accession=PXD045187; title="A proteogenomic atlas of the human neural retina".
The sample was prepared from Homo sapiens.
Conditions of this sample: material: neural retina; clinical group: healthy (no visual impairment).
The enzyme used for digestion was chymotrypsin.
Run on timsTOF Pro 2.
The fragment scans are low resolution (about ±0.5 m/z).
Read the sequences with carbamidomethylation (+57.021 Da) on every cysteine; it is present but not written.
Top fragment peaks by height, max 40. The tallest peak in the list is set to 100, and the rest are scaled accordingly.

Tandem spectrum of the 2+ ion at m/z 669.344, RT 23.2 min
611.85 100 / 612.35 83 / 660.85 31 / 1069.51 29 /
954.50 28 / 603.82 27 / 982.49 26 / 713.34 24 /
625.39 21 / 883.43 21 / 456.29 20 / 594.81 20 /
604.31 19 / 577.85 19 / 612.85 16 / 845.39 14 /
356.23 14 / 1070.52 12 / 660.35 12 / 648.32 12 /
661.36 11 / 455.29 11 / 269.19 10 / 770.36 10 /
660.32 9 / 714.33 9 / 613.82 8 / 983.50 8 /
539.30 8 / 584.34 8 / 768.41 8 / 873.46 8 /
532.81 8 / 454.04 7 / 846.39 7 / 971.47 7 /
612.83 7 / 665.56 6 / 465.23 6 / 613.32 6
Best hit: DGPRTADGIVSHL
Reliability: very high, 99%
Mods: none
Elemental formula: C56H92N18O20
Cleavages seen: 7 of 12
Protein's organism: Homo sapiens
Identified fragments:
611.85 100 y12++ / 612.35 83 ? / 660.85 31 ? / 1069.51 29 b11 /
954.50 28 a10 / 603.82 27 b12++ / 982.49 26 b10 / 713.34 24 b7 /
625.39 21 y6 / 883.43 21 b9 / 456.29 20 ? / 594.81 20 ? /
604.31 19 ? / 577.85 19 ? / 612.85 16 ? / 845.39 14 ? /
356.23 14 y3 / 1070.52 12 b11 isotope / 660.35 12 precursor-H2O++ / 648.32 12 ? /
661.36 11 ? / 455.29 11 y4 / 269.19 10 y2 / 770.36 10 b8 /
660.32 9 ? / 714.33 9 b7 isotope / 613.82 8 ? / 983.50 8 b10 isotope /
539.30 8 ? / 584.34 8 ? / 768.41 8 ? / 873.46 8 ? /
532.81 8 ? / 454.04 7 ? / 846.39 7 ? / 971.47 7 ? /
612.83 7 ? / 665.56 6 ? / 465.23 6 ? / 613.32 6 ?